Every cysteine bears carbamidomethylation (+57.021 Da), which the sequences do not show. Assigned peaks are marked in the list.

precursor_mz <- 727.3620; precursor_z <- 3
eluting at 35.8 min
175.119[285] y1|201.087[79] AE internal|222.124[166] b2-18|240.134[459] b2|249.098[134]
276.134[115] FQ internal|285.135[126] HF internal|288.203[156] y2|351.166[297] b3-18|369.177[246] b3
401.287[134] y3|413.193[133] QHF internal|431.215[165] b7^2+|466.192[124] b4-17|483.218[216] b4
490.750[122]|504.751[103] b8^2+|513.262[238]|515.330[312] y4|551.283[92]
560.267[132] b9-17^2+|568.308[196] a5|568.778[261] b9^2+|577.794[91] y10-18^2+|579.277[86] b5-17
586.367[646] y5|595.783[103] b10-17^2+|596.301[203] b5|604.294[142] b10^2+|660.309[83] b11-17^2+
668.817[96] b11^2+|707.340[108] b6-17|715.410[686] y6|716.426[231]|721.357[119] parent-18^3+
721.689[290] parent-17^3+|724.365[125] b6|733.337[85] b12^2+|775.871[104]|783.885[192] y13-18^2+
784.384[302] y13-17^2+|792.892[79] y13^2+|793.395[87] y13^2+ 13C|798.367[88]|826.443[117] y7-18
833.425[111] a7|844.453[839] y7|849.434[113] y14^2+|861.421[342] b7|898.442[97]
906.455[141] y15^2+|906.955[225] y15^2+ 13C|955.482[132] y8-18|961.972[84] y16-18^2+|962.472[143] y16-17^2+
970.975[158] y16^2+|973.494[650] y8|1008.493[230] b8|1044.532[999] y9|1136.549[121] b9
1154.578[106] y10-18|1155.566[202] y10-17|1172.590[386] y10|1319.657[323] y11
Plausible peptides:
#1 [-17.0265]-QKENIQHFQAEEEANLLR (near certain, 99%)
Chemical formula: C94H146N28O32; Calculated monoisotopic mass: 2179.0658 Da; Explained intensity: 92%; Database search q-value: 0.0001; Source protein: Serine/threonine-protein kinase TAO1 (Taok1, Q5F2E8); Organism: Mus musculus; Observed mass: 2179.064 Da; Residues whose order the peaks leave open: Q1-K2

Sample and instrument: The sample was prepared from Mus musculus. Sample details: strain: B16F10; material: cells; genotype: stable expression of TurboID-MFN2; extract: streptavidin pull-down of biotinylated proteins. Enzyme used for proteolysis: trypsin. Fragmentation was carried out by HCD, with Q Exactive as the instrument.